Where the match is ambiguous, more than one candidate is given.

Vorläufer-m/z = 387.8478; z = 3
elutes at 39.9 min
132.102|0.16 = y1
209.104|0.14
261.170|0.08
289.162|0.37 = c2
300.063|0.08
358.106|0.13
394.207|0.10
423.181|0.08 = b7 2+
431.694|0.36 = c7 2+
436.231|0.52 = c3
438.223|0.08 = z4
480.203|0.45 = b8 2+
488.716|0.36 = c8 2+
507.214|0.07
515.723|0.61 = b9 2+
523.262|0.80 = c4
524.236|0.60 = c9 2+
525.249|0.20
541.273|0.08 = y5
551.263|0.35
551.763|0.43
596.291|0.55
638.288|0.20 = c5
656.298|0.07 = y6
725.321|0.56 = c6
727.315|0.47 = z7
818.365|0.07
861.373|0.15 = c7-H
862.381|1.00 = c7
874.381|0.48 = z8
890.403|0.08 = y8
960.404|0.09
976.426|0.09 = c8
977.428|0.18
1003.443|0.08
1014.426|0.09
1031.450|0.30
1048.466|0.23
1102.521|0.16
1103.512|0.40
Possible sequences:
* DRFSDSHNAL | 0.99
Calculated mass: 1160.5210 Da
Matched intensity: 67%
Bonds covered: 8 of 9
Source protein: Nuclear pore membrane glycoprotein 210 (NUP210, Q8TEM1)
Position in protein: 168-177

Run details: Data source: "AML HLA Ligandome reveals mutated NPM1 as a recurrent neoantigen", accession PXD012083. Sample organism: Homo sapiens. Experimental condition: clinical group: acute myeloid leukemia; extract: HLA-bound peptides (immunoprecipitation). The samples were not digested with a protease. Fragmented by EThcD.